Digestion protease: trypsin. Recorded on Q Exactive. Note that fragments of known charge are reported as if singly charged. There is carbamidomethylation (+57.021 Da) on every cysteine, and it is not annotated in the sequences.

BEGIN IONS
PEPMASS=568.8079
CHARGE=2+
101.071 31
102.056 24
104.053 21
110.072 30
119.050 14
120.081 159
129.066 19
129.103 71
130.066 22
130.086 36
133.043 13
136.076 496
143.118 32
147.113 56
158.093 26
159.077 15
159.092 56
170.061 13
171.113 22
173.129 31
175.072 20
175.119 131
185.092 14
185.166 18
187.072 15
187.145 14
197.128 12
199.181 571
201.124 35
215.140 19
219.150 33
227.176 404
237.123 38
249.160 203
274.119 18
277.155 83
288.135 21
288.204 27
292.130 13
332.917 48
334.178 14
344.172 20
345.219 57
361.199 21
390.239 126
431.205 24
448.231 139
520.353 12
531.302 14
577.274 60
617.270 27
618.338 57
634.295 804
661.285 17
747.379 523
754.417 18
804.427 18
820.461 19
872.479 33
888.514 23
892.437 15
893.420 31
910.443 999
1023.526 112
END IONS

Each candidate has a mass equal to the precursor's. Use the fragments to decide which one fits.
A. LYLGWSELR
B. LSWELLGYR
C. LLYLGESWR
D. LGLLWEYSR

The answer is LLYLGESWR, option C.

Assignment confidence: confident, 99%
Explained peaks: 102.06 -> immonium E, 136.08 -> immonium Y, 143.12 -> internal LG-28, 158.09 -> y1-17, 159.08 -> internal GE-28, 159.09 -> immonium W, 171.11 -> internal LG, 175.12 -> y1, 187.07 -> internal GE, 199.18 -> a2, 227.18 -> b2, 249.16 -> internal LY-28, 274.12 -> internal SW, 277.16 -> internal LY, 334.18 -> internal YLG, 344.17 -> y2-17, 361.20 -> y2, 390.24 -> b3, 431.21 -> y3-17, 448.23 -> y3, 577.27 -> y4, 617.27 -> y5-17, 634.30 -> y5, 747.38 -> y6, 892.44 -> y7-18, 893.42 -> y7-17, 910.44 -> y7, 1023.53 -> y8